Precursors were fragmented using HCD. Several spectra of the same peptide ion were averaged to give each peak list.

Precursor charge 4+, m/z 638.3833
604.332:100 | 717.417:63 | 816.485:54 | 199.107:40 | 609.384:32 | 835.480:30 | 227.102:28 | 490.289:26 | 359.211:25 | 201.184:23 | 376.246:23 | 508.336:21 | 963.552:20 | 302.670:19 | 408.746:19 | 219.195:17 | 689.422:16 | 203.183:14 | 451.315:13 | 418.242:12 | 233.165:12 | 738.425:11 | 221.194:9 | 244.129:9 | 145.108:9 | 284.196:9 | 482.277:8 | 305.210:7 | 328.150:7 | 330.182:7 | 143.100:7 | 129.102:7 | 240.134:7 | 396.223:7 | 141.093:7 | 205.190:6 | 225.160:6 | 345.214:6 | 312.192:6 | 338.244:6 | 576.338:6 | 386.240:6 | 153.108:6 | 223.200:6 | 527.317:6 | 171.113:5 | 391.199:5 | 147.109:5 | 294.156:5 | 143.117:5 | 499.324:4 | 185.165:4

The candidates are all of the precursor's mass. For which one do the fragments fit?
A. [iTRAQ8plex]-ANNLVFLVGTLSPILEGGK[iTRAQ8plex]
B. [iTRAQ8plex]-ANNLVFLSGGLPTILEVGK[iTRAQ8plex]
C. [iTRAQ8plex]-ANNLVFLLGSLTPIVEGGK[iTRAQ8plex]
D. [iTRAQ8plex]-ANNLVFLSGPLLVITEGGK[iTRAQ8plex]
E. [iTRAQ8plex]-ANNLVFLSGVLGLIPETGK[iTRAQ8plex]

E; [iTRAQ8plex]-ANNLVFLSGVLGLIPETGK[iTRAQ8plex]. Matched b and y ions by option: 9 for A, 8 for B, 9 for C, 8 for D and 12 for E.

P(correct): 99%
Peak labels: b3+ at 604.332 | b4+ at 717.417 | b5+ at 816.485 | internal-PE-CO at 199.107 | y3+ at 609.384 | y5+ at 835.480 | internal-PE at 227.102 | b2+ at 490.289 | b1+ at 376.246 | y2+ at 508.336 | b6+ at 963.552 | a4+ at 689.422 | y1+ at 451.315 | y5++ at 418.242 | y4+ at 738.425 | internal-SGV at 244.129 | internal-LGL at 284.196 | whole tag at 305.210 | internal-PET at 328.150 | a3+ at 576.338 | internal-LG at 171.113 | internal-LG-CO at 143.117